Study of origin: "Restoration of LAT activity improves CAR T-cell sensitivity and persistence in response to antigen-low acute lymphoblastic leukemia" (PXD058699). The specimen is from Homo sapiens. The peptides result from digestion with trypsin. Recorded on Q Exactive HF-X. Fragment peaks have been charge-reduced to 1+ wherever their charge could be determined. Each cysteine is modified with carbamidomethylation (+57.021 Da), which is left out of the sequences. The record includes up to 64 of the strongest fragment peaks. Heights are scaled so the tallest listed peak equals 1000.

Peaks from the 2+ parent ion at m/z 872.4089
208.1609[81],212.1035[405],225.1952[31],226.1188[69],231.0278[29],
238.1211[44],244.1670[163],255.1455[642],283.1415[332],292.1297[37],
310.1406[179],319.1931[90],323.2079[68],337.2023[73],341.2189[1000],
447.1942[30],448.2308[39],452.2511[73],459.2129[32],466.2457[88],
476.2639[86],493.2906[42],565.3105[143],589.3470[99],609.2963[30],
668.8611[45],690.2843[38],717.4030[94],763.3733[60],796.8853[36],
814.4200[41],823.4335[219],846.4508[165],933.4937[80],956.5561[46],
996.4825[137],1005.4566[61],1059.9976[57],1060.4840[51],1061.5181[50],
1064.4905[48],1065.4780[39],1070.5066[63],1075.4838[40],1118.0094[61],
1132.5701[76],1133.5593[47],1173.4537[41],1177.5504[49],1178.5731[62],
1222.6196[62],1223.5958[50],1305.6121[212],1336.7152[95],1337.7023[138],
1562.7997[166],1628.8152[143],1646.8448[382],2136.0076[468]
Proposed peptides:
1) T(+79.97)PENHENLFLQPPK, 0.99
Molecular formula: C75H115N20O26P
Precursor error: +0.2 ppm
Intensity explained: 33%
Cleavages seen: 5 of 13
Protein: Lysine-specific demethylase 3B (KDM3B, Q7LBC6)
Position in protein: 614-627
Observed mass: 1742.803 Da
Residues whose order the peaks leave open: P2-E3, N4-E6, N7-Q11, P13-K14
Fragment matches:
244.1670: y2
341.2189: y3
956.5561: y8
1336.7152: y11
668.8611: y11^2+
1562.7997: y13
323.2079: y3-H2O
452.2511: y4-NH3
310.1406: b3-H3PO4
690.2843: b6-H3PO4
459.2129: b8-H3PO4^2+
1064.4905: b9-H3PO4
1177.5504: b10-H3PO4
1305.6121: b11-H3PO4
823.4335: p-H3PO4^2+